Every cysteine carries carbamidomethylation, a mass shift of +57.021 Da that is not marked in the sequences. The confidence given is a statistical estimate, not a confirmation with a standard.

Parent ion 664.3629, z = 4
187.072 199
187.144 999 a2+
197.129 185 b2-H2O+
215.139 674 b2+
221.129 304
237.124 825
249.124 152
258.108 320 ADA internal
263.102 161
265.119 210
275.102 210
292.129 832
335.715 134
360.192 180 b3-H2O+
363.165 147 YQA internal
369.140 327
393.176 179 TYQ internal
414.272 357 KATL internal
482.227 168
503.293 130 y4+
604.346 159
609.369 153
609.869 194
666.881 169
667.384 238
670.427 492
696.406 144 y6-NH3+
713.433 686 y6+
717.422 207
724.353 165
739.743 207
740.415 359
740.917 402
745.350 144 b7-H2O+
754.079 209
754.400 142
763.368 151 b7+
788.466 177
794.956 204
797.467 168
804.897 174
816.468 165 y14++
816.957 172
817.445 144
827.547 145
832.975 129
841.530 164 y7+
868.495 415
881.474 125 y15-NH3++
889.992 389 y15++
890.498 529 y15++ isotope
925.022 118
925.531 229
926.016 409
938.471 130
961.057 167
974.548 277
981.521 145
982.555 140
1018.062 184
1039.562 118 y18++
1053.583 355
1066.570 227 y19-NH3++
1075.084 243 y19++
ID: ITYQADALFDFDKATLKPLGK(carb)QK 0.35; alternatively something unlisted 0.65
Measured neutral mass: 2653.422 Da

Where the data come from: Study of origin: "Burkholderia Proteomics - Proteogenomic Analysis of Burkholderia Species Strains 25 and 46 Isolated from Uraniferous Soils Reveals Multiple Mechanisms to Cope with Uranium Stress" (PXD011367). Sample from Burkholderia sp. H5.7(2011). Conditions of this sample: strain: SRS-46; genome: SAMN08567954; material: cells; treatment: untreated (no uranium); dose: 0 µM uranium; time: 1 day; medium: 4 M medium with 0.04% yeast extract. The protease used was trypsin. MS used: Q Exactive.